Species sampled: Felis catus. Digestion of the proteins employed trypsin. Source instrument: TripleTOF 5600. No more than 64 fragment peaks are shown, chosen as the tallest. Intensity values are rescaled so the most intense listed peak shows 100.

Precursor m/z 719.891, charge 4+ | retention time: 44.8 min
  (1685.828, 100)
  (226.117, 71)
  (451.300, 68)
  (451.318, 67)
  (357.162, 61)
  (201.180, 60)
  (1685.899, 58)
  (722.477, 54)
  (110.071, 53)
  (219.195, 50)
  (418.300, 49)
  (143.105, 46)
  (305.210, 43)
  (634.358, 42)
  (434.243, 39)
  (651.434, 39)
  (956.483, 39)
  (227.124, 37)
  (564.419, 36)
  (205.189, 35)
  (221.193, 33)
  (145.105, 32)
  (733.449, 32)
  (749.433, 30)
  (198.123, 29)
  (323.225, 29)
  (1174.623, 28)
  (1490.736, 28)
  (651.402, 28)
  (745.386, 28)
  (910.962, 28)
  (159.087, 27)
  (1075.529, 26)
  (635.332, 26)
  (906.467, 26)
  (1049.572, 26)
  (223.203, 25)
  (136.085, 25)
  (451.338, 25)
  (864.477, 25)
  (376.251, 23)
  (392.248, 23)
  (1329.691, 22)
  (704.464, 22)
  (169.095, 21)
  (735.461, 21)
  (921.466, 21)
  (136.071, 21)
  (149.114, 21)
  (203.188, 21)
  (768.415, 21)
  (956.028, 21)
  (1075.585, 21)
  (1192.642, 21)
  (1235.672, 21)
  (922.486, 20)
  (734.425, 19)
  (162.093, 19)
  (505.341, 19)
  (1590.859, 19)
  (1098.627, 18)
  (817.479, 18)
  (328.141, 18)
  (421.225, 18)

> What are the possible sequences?
[+304.2054]-SLEVMGATVHC[+57.0215]PVPQMIASLK[+304.2054], probability 99%

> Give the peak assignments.
451.318 is y1 | 651.434 is y3 | 722.477 is y4 | 392.248 is b1 | 733.449 is b4 | 864.477 is b5 | 1192.642 is b9 | 1329.691 is b10 | 745.386 is b11 2+ | 1685.899 is b13 | 704.464 is y4-H2O | 1075.585 is b8-H2O | 1174.623 is b9-H2O | 357.162 is internal C[+57.0215]PV | 110.071 is imm(H)